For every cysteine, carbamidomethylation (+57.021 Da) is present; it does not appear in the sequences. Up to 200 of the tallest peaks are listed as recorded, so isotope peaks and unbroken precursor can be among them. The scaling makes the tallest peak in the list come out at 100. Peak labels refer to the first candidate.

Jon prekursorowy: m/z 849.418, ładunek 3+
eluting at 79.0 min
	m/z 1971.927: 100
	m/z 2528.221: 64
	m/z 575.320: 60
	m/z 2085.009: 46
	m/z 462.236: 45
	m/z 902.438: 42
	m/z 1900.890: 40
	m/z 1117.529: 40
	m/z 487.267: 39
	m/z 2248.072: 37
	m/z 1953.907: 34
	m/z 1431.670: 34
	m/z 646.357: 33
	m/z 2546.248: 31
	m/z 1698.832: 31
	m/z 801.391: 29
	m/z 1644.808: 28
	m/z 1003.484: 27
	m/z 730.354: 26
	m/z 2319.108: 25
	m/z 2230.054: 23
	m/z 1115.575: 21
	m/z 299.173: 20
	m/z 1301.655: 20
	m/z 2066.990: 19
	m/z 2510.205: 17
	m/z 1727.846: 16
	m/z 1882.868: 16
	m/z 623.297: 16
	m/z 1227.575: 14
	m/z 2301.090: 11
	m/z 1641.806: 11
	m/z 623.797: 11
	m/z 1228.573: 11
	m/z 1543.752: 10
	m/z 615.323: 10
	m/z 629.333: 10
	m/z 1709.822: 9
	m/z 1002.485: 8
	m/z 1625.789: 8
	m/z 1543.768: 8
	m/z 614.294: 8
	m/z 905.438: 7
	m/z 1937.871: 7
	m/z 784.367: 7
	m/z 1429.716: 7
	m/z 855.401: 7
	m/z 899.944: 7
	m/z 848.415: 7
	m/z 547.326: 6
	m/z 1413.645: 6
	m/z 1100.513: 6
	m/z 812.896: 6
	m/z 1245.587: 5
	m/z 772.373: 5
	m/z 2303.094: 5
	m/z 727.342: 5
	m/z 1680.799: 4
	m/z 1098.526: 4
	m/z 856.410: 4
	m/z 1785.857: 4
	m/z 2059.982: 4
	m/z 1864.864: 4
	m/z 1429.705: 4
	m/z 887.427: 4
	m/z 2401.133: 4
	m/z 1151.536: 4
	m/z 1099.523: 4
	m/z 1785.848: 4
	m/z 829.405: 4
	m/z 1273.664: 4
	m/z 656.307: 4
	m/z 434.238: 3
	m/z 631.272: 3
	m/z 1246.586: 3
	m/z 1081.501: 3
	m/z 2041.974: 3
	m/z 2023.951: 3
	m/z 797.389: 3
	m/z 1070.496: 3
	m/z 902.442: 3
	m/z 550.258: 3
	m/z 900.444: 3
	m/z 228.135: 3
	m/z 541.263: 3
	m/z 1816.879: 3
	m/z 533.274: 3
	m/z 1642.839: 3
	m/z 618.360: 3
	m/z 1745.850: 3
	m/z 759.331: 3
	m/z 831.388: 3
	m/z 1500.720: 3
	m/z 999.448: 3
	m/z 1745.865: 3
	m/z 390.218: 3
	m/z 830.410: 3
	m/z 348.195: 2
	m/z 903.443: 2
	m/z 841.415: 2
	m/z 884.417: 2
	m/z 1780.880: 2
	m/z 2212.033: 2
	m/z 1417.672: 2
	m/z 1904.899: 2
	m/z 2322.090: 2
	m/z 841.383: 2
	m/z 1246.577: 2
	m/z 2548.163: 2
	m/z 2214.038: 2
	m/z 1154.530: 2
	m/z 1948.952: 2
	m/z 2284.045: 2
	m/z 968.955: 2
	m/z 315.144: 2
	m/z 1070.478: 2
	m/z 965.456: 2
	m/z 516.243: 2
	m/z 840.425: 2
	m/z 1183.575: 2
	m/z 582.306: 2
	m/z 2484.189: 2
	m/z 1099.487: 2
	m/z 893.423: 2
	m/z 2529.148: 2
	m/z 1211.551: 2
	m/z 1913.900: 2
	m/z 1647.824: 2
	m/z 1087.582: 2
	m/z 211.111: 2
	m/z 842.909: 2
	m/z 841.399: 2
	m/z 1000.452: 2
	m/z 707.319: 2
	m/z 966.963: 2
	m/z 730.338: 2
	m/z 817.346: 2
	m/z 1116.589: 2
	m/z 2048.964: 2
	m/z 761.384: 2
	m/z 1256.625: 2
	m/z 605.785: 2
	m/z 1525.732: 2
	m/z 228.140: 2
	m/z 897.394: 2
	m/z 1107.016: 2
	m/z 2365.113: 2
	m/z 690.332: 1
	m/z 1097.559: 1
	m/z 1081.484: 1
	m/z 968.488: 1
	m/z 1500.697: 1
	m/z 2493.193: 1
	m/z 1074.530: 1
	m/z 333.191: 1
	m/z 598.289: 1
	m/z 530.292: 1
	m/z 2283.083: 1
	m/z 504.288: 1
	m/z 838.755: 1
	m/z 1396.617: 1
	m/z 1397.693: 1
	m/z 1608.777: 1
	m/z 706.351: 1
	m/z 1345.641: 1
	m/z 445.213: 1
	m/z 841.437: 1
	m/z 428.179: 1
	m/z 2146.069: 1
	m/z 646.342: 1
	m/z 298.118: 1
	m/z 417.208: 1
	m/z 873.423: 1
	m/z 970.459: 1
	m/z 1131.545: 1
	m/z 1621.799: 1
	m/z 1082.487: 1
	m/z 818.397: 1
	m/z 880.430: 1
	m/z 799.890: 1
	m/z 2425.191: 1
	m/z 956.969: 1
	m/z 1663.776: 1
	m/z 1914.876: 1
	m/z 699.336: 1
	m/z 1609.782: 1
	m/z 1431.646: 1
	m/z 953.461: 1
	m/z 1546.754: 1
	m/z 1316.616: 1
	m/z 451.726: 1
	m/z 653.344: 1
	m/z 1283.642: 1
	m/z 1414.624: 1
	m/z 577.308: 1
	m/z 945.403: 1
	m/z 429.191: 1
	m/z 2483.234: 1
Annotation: 333.191 [y(2) +WK]; 390.218 [y(3) +G]; 487.267 [y(4) +P]; 615.323 [y(5) +Q]; 730.354 [y(6) +D]; 801.391 [y(7) +A]; 902.438 [y(8) +T]; 451.726 [y(8)^2+]; 1003.484 [y(9) +T]; 1117.529 [y(10) +N]; 1245.587 [y(11) +Q]; 623.297 [y(11)^2+]; 1431.670 [y(12) +W]; 1641.806 [y(14) +PL]; 1698.832 [y(15) +G]; 1785.857 [y(16) +S]; 1900.890 [y(17) +N[Deamidated]]; 1971.927 [y(18) +A]; 2085.009 [y(19) +I]; 2248.072 [y(20) +Y]; 2319.108 [y(21) +A]; 228.135 [b(2) +NL]; 299.173 [b(3) +A]; 462.236 [b(4) +Y]; 575.320 [b(5) +I]; 646.357 [b(6) +A]; 761.384 [b(7) +N[Deamidated]]; 905.438 [b(9) +SG]; 1002.485 [b(10) +P]; 1115.575 [b(11) +L]; 1301.655 [b(12) +W]; 1429.716 [b(13) +Q]; 1543.752 [b(14) +N]; 1644.808 [b(15) +T]; 1745.850 [b(16) +T]; 1816.879 [b(17) +A]; 2059.982 [b(19) +DQ]; 2214.038 [b(21) +PG]; 784.367 [y(7)-NH3]; 1100.513 [y(10)-NH3]; 550.258 [y(10)-H2O^2+]; 1227.575 [y(11)-H2O]; 614.294 [y(11)-H2O^2+]; 812.896 [y(14)-NH3^2+]; 841.399 [y(15)-NH3^2+]; 1882.868 [y(17)-H2O]; 1953.907 [y(18)-H2O]; 2066.990 [y(19)-H2O]; 2230.054 [y(20)-H2O]; 2301.090 [y(21)-H2O]; 1151.536 [y(21)-NH3^2+]; 211.111 [b(2)-NH3]; 445.213 [b(4)-NH3]; 629.333 [b(6)-NH3]; 831.388 [b(8)-NH3]; 887.427 [b(9)-H2O]; 1097.559 [b(11)-H2O]; 1283.642 [b(12)-H2O]; 1727.846 [b(16)-H2O]; 1913.900 [b(18)-H2O]; 1914.876 [b(18)-NH3]; 2041.974 [b(19)-H2O]; 434.238 [a(4)]; 547.326 [a(5)]; 618.360 [a(6)]; 1087.582 [a(11)]; 1273.664 [a(12)]; 2546.248 [p]; 315.144 [internal WQ]; 348.195 [internal LAY]; 429.191 [internal WQN]; 623.797 [y(11)^2+ isotope]; 903.443 [y(8) isotope]; 1228.573 [y(11)-H2O isotope]; 1246.586 [y(11) isotope]
Best candidate: NLAYIAN[Deamidated]SGPLWQNTTADQPGWK, probability 99%
Modifications: deamidation on N7
Molecular formula: C115H168N30O36
Calculated mass: 2545.2238 Da
Matched intensity: 75%
Cleavages seen: 20 of 22
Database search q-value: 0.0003
Protein match: Tail fiber protein (A0A6M4B7C7)
Location: 480-502
Residues whose order the peaks leave open: N1-L2, W22-K23

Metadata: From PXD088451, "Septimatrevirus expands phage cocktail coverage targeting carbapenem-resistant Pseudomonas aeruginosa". Protein digestion was performed with trypsin. These spectra were measured on timsTOF HT.